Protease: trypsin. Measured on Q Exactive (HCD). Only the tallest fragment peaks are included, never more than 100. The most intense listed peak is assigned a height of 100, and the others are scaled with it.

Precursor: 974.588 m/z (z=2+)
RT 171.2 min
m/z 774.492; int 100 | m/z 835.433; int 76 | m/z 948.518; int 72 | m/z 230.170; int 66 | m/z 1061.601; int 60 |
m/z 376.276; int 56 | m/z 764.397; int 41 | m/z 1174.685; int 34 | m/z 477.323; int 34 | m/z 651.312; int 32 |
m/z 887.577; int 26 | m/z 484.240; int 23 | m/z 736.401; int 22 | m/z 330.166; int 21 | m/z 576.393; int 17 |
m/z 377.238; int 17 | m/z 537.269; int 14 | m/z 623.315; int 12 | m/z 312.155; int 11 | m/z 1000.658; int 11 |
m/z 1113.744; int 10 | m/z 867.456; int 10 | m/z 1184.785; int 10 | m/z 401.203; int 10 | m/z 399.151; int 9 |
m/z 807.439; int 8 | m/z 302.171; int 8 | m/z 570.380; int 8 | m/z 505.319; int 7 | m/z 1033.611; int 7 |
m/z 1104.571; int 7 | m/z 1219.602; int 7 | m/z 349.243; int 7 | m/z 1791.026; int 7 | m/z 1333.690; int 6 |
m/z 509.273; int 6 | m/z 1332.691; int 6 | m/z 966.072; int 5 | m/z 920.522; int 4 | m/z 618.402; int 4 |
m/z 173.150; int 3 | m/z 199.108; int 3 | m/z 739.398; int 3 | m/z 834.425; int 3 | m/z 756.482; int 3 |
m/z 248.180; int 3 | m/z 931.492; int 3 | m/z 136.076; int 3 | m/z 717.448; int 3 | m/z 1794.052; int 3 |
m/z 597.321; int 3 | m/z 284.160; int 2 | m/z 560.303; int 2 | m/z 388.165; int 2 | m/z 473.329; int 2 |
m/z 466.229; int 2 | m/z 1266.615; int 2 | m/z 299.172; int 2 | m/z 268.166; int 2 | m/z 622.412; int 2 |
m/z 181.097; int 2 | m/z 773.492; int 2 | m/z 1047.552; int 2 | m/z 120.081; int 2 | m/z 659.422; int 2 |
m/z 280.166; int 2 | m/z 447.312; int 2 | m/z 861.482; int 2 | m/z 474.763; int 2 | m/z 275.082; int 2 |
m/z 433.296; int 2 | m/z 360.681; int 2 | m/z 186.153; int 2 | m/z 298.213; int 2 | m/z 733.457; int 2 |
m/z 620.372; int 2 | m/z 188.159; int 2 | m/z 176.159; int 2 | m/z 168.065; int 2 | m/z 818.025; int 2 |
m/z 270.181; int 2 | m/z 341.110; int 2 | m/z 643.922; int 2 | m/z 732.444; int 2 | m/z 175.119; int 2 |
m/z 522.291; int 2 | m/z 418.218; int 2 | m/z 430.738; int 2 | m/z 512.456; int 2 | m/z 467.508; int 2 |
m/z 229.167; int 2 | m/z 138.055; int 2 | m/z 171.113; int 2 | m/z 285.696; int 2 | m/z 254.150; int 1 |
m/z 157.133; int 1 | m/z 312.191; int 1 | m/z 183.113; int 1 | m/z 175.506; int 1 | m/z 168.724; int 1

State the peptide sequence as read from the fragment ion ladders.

In neutral form, the 2+ precursor at m/z 974.588 has a mass of 1947.161 Da.

y ions: C-terminus first, starting mass water plus a proton (19.018):
y1 376.276: +357.258 = K(+229.16)
y2 477.323: +101.047 = T
y3 576.393: +99.070 = V
y5 774.492: +198.099 = a gap consistent with P + T
y6 887.577: +113.085 = L/I
y7 1000.658: +113.081 = L/I
y8 1113.744: +113.086 = L/I
y9 1184.785: +71.041 = A
Step from the last y ion to MH+: 763.38 = an unresolved gap

The b series is read from the N-terminus and starts from a proton (1.007):
b1 377.238: +376.231 = F with the terminal +229.16
b2 537.269: +160.031 = C(+57.02)
b3 651.312: +114.043 = N
b4 764.397: +113.085 = L/I
b5 835.433: +71.036 = A
b6 948.518: +113.085 = L/I
b7 1061.601: +113.083 = L/I
b8 1174.685: +113.084 = L/I

Sequence with mass gaps: [+229.1629]-FC[+57.0215]NLALLL<198.099>VTK[+229.1629]. Each L may be isoleucine.

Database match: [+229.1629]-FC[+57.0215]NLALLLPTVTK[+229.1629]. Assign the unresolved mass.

PT weighs 198.100, for the gap of 198.099.
The peptide's calculated mass is 1947.163 Da.

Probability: 0.99
Peak annotations: 376.276 y1, 477.323 y2, 576.393 y3, 774.492 y5, 887.577 y6, 1000.658 y7, 1113.744 y8, 1184.785 y9, 377.238 b1, 537.269 b2, 651.312 b3, 764.397 b4, 835.433 b5, 948.518 b6, 1061.601 b7, 1174.685 b8, 659.422 y4-H2O, 756.482 y5-H2O, 931.492 b6-NH3, 349.243 a1, 509.273 a2, 623.315 a3, 736.401 a4, 807.439 a5, 920.522 a6, 1033.611 a7, 966.072 p-NH3 2+, 171.113 internal PT-CO, 181.097 internal PT-H2O, 199.108 internal PT, 275.082 internal C[+57.0215]N, 284.160 internal TVT-H2O, 298.213 internal LAL, 299.172 internal NLA, 302.171 internal TVT, 312.191 internal LPT, 388.165 internal C[+57.0215]NL, 120.081 immonium F, 230.170 tag ion